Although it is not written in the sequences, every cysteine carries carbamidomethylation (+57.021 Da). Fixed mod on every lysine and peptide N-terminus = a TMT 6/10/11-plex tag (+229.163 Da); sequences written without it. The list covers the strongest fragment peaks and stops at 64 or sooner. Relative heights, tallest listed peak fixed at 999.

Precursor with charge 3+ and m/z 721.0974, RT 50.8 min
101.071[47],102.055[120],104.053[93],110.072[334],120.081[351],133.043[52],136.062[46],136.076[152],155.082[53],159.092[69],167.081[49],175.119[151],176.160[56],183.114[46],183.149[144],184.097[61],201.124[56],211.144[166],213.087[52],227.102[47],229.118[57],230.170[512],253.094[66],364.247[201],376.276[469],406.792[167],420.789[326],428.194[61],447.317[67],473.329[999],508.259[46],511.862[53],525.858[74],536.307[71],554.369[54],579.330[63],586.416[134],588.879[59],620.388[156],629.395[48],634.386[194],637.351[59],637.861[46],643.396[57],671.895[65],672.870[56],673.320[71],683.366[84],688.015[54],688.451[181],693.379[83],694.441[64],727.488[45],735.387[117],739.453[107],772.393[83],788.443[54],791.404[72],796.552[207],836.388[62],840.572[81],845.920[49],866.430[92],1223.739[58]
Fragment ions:
133.043: immonium C(cam)
183.149: internal IP-CO
211.144: internal IP
230.170: whole tag
364.247: b3-H3PO4²⁺
376.276: y1
420.789: b4-H3PO4²⁺
428.194: internal PLGC
473.329: y2
525.858: b6-H3PO4²⁺
554.369: b7-H3PO4²⁺
586.416: y3
634.386: b8-H3PO4²⁺
683.366: b8²⁺
727.488: b3-H3PO4
739.453: b10-H3PO4²⁺
788.443: b10²⁺
796.552: y5
840.572: b4-H3PO4
1223.739: y9
Plausible peptides:
1) AKS(+79.97)IPLGCPLLPK [almost certain, 99%]
Elemental formula: C88[13C]12H173N19[15N]3O25PS | Error: -0.5 ppm | From protein: A-kinase anchor protein 1, mitochondrial (Akap1, O08715) | Organism: Mus musculus | Observed mass: 2160.270 Da

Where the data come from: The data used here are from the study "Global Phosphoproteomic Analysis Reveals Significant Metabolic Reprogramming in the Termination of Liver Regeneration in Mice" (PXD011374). Organism: Mus musculus. Conditions of this sample: material: liver; extract: phosphopeptides (IMAC enrichment). Proteins were subjected to digestion with trypsin. Data were collected with HCD fragmentation on Q Exactive Plus.